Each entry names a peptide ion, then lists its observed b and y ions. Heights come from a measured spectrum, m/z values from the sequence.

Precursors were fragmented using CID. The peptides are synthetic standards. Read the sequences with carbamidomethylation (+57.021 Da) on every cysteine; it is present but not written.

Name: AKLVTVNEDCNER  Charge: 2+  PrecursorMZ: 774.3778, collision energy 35
> 304.16[3] (y2+)
> 313.22[7] (b3+)
> 412.29[25] (b4+)
> 418.20[9] (y3+)
> 428.25[4] (b8++)
> 513.34[12] (b5+)
> 518.21[2] (y8++)
> 568.74[2] (y9++)
> 578.24[34] (y4+)
> 612.41[20] (b6+)
> 618.27[5] (y10++)
> 674.81[14] (y11++)
> 687.32[6] (b12++)
> 693.26[31] (y5+)
> 726.45[14] (b7+)
> 738.86[33] (y12++)
> 822.30[22] (y6+)
> 855.49[9] (b8+)
> 936.35[85] (y7+)
> 970.52[19] (b9+)
> 1035.42[43] (y8+)
> 1130.55[1] (b10+)
> 1136.46[100] (y9+)
> 1235.53[37] (y10+)
> 1244.59[4] (b11+)
> 1348.62[34] (y11+)
> 1373.64[13] (b12+)

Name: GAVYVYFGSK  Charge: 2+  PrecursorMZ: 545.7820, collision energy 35
> 228.13[25] (b3+)
> 234.14[2] (y2+)
> 291.17[10] (y3+)
> 391.20[21] (b4+)
> 432.22[7] (y7++)
> 438.23[16] (y4+)
> 481.75[68] (y8++)
> 490.27[43] (b5+)
> 517.27[3] (y9++)
> 601.30[57] (y5+)
> 653.33[15] (b6+)
> 700.37[54] (y6+)
> 800.40[11] (b7+)
> 857.42[6] (b8+)
> 863.43[100] (y7+)
> 944.45[6] (b9+)
> 962.50[9] (y8+)

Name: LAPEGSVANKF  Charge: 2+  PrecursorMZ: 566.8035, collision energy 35
> 166.09[1] (y1+)
> 185.13[1] (b2+)
> 282.18[1] (b3+)
> 289.67[1] (y5++)
> 294.18[1] (y2+)
> 361.70[1] (y7++)
> 408.22[1] (y3+)
> 411.22[1] (b4+)
> 426.22[1] (y8++)
> 468.25[1] (b5+)
> 474.74[100] (y9++)
> 479.26[2] (y4+)
> 484.26[2] (b10++)
> 510.26[2] (y10++)
> 555.28[1] (b6+)
> 578.33[1] (y5+)
> 654.35[2] (b7+)
> 665.36[1] (y6+)
> 722.38[3] (y7+)
> 725.38[1] (b8+)
> 839.43[1] (b9+)
> 851.43[1] (y8+)
> 948.48[11] (y9+)
> 967.52[1] (b10+)
> 1019.52[1] (y10+)

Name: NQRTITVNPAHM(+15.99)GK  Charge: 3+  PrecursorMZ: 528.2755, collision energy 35
> 176.09[1] (y3++)
> 200.11[3] (b3++)
> 204.13[2] (y2+)
> 243.11[8] (b2+)
> 250.63[3] (b4++)
> 280.14[2] (y5++)
> 307.17[2] (b5++)
> 328.66[65] (y6++)
> 351.17[12] (y3+)
> 357.70[14] (b6++)
> 385.68[45] (y7++)
> 399.21[11] (b3+)
> 407.23[18] (b7++)
> 435.22[15] (y8++)
> 464.25[31] (b8++)
> 485.74[16] (y9++)
> 488.23[28] (y4+)
> 500.26[78] (b4+)
> 542.28[5] (y10++)
> 548.30[5] (b10++)
> 559.27[10] (y5+)
> 613.34[36] (b5+)
> 616.83[6] (b11++)
> 656.32[100] (y6+)
> 690.35[19] (b12++)
> 714.39[38] (b6+)
> 718.86[12] (b13++)
> 734.89[17] (y13++)
> 770.36[41] (y7+)
> 813.46[41] (b7+)
> 869.43[6] (y8+)
> 927.50[37] (b8+)
> 970.48[3] (y9+)
> 1095.59[1] (b10+)
> 1184.61[1] (y11+)

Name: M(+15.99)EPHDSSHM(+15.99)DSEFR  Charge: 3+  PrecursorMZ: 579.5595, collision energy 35
> 175.12[1] (y1+)
> 226.12[1] (y3++)
> 256.10[1] (b4++)
> 277.09[6] (b2+)
> 313.62[1] (b5++)
> 322.19[18] (y2+)
> 357.13[1] (b6++)
> 374.14[1] (b3+)
> 400.65[1] (b7++)
> 400.67[1] (y6++)
> 451.23[2] (y3+)
> 469.18[12] (b8++)
> 469.20[12] (y7++)
> 511.20[3] (b4+)
> 512.71[2] (y8++)
> 538.26[7] (y4+)
> 542.69[9] (b9++)
> 556.23[13] (y9++)
> 600.21[4] (b10++)
> 613.74[7] (y10++)
> 626.22[7] (b5+)
> 643.72[1] (b11++)
> 653.29[8] (y5+)
> 682.27[7] (y11++)
> 708.25[20] (b12++)
> 713.26[2] (b6+)
> 730.80[100] (y12++)
> 781.78[2] (b13++)
> 795.32[1] (y13++)
> 800.29[10] (b7+)
> 800.32[10] (y6+)
> 937.35[2] (b8+)
> 937.38[2] (y7+)
> 1024.42[1] (y8+)
> 1084.38[1] (b9+)
> 1111.45[1] (y9+)
> 1199.41[1] (b10+)
> 1226.47[1] (y10+)
> 1286.44[1] (b11+)
> 1415.48[1] (b12+)

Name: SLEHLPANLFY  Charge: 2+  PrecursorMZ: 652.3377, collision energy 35
> 182.08[1] (y1+)
> 201.12[1] (b2+)
> 290.66[1] (b5++)
> 329.15[21] (y2+)
> 330.17[3] (b3+)
> 339.18[1] (b6++)
> 431.72[3] (b8++)
> 442.23[2] (y3+)
> 467.22[1] (b4+)
> 487.76[1] (y8++)
> 488.27[44] (b9++)
> 552.28[1] (y9++)
> 556.28[1] (y4+)
> 561.80[100] (b10++)
> 580.31[9] (b5+)
> 627.31[1] (y5+)
> 677.36[1] (b6+)
> 724.37[7] (y6+)
> 748.40[4] (b7+)
> 837.45[1] (y7+)
> 862.44[9] (b8+)
> 974.51[1] (y8+)
> 975.53[42] (b9+)
> 1103.55[1] (y9+)
> 1122.59[7] (b10+)

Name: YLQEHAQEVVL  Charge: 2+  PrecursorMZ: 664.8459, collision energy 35
> 231.17[8] (y2+)
> 277.15[1] (b2+)
> 330.24[1] (y3+)
> 336.16[1] (b5++)
> 405.21[1] (b3+)
> 435.71[1] (b7++)
> 459.28[1] (y4+)
> 462.74[1] (y8++)
> 500.23[9] (b8++)
> 534.26[2] (b4+)
> 549.76[100] (b9++)
> 583.31[1] (y10++)
> 587.34[1] (y5+)
> 599.30[99] (b10++)
> 658.38[1] (y6+)
> 671.31[1] (b5+)
> 742.35[1] (b6+)
> 795.44[1] (y7+)
> 870.41[4] (b7+)
> 924.48[1] (y8+)
> 999.45[7] (b8+)
> 1052.54[1] (y9+)
> 1098.52[31] (b9+)
> 1165.62[1] (y10+)
> 1197.59[1] (b10+)

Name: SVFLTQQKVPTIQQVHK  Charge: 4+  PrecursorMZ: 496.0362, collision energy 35
> 147.11[1] (y1+)
> 171.10[1] (y4+++)
> 187.11[3] (b2+)
> 213.79[1] (y5+++)
> 251.49[1] (y6+++)
> 284.17[1] (y2+)
> 285.17[1] (y7+++)
> 317.52[1] (y8+++)
> 320.18[1] (y5++)
> 334.18[1] (b3+)
> 350.54[1] (y9+++)
> 376.72[1] (y6++)
> 383.24[1] (y3+)
> 427.25[1] (y7++)
> 435.93[1] (y11+++)
> 447.26[1] (b4+)
> 466.76[1] (b8++)
> 475.77[2] (y8++)
> 478.61[1] (y12+++)
> 511.30[1] (y4+)
> 512.29[3] (y13+++)
> 516.30[1] (b9++)
> 525.31[1] (y9++)
> 548.31[1] (b5+)
> 549.99[5] (y14+++)
> 564.82[1] (b10++)
> 589.36[1] (y10++)
> 599.01[100] (y15+++)
> 612.34[1] (b16+++)
> 615.35[1] (b11++)
> 632.04[1] (y16+++)
> 639.36[1] (y5+)
> 653.39[1] (y11++)
> 671.89[1] (b12++)
> 676.37[1] (b6+)
> 717.41[1] (y12++)
> 735.92[1] (b13++)
> 752.44[1] (y6+)
> 767.94[1] (y13++)
> 804.43[1] (b7+)
> 853.49[1] (y7+)
> 932.52[1] (b8+)
> 950.54[1] (y8+)
> 1031.59[1] (b9+)
> 1229.69[1] (b11+)